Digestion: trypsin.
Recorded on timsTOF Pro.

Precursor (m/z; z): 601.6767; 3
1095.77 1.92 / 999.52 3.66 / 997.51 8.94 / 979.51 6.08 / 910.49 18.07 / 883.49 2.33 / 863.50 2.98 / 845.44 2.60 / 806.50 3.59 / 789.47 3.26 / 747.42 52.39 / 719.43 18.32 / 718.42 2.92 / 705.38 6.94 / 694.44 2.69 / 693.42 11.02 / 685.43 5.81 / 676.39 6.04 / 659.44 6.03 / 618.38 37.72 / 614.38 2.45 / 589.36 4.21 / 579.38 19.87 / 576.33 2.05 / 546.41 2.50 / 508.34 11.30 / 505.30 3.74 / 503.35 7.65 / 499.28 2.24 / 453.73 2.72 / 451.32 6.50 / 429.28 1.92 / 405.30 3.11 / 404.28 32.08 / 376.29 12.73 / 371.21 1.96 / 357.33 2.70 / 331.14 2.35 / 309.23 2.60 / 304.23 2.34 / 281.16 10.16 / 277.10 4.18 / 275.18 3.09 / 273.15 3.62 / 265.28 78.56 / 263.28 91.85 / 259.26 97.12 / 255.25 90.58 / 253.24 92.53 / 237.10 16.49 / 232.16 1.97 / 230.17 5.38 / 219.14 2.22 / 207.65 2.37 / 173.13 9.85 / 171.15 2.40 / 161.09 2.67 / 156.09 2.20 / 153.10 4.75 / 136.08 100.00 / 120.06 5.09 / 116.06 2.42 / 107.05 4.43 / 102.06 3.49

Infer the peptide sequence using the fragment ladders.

Converting the precursor at m/z 601.6767 (3+) to neutral mass gives 1802.008 Da.

y series (read from the C-terminus; start 19.018, water plus a proton):
y1 451.32: +432.30 = K(+304.21)
y2 508.34: +57.02 = G
y3 579.38: +71.04 = A
y4 693.42: +114.04 = N
y5 806.50: +113.08 = L/I
From: last y ion; to: whole peptide (MH+); difference: 996.52 = a gap, not read here

The b series is read from the N-terminus and starts from a proton (1.007):
b1 404.28: +403.27 = V with the terminal +304.21
b2 503.35: +99.07 = V
b3 618.38: +115.03 = D
b4 747.42: +129.04 = E
b5 910.49: +163.07 = Y
b6 997.51: +87.02 = S

The peptide assignment is (tmtpro)-VVDEYSLNAGK(tmtpro), for which the calculated mass is 1802.007 Da. Note that the steps do not separate L from I.

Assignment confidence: 99%
Annotation:
y1 +K(tmtpro)	451.32
y2 +G	508.34
y3 +A	579.38
y4 +N	693.42
y5 +L	806.50
b1 +(tmtpro)-V	404.28
b2 +V	503.35
b3 +D	618.38
b4 +E	747.42
b5 +Y	910.49
b6 +S	997.51
y4-NH3	676.39
y5-NH3	789.47
b6-H2O	979.51
a1	376.29
a4	719.43
imm E	102.06
imm Y	136.08